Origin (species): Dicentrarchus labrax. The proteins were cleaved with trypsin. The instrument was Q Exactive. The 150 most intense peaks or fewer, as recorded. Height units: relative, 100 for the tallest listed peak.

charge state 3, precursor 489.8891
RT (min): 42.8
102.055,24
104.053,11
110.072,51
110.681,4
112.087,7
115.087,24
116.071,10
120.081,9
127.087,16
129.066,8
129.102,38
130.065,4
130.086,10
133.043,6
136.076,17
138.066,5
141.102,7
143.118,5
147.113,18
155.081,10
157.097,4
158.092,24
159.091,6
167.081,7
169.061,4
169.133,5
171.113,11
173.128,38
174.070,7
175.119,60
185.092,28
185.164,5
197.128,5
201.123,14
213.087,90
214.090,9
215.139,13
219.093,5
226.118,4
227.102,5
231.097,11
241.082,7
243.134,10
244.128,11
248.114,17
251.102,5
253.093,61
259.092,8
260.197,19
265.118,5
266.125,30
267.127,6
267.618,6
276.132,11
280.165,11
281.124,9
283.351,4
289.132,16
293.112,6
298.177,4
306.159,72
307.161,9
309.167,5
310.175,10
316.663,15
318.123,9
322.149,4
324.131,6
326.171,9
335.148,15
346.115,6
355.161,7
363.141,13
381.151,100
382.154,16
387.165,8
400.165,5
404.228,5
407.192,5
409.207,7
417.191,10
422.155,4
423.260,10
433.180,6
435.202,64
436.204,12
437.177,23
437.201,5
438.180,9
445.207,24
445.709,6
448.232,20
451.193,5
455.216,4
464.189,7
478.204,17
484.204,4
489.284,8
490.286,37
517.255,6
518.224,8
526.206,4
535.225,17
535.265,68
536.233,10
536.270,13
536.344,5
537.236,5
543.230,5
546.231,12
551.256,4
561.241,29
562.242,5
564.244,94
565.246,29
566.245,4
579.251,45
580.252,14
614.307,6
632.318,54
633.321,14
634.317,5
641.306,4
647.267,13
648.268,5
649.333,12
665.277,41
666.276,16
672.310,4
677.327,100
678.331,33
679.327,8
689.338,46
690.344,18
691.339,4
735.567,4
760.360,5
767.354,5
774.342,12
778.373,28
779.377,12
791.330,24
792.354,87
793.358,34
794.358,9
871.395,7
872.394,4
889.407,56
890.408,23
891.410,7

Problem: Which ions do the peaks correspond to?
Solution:
  102.06 Imm-E
  104.05 Imm-M
  110.07 Imm-H
  112.09 Imm-R-NH3
  129.07 b2
  158.09 y1-NH3
  175.12 y1
  185.09 internal-DP-CO
  213.09 internal-DP
  214.09 internal-DP 13C
  215.14 internal-LE-CO
  231.10 internal-EE-CO
  241.08 internal-EE-H2O
  243.13 internal-LE
  248.11 b3-H2O
  253.09 internal-HD
  259.09 internal-EE
  266.13 b3
  267.13 b3 13C
  281.12 b6-H2O^2
  289.13 y2-NH3
  306.16 y2
  307.16 y2 13C
  324.13 internal-AHD
  326.17 internal-PDL
  363.14 b4-H2O
  381.15 b4
  382.15 b4 13C
  387.17 b8-H2O^2
  417.19 y3-H2O
  435.20 y3
  436.20 y3 13C
  445.21 y7^2
  445.71 y7^2 13C
  451.19 internal-HDPT
  455.22 internal-PDLE
  478.20 b5
  546.23 y4-H2O
  551.26 a6
  561.24 b6-H2O
  562.24 b6-H2O 13C
  564.24 y4
  565.25 y4 13C
  566.25 y4 13C2
  579.25 b6
  580.25 b6 13C
  677.33 y5
  678.33 y5 13C
  774.34 y6-H2O
  791.33 b8
  792.35 y6
  793.36 y6 13C
  794.36 y6 13C2
  871.40 y7-H2O
  872.39 y7-H2O 13C
  889.41 y7
  890.41 y7 13C
  891.41 y7 13C2

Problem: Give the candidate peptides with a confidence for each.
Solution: GAHDPTPDLEEMR (99%)

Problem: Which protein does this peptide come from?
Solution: Solute carrier family 2 facilitated glucose transporter member 2 (GLUT-2, A8QIF7), residues 248 to 260.

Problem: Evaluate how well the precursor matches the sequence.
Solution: Computed m/z 489.8893, giving -0.4 ppm error.

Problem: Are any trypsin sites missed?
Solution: It has none.

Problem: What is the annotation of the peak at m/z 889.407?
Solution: m/z 889.407 is assigned as y7, that is, the last 7 residues (PDLEEMR), charge 1+.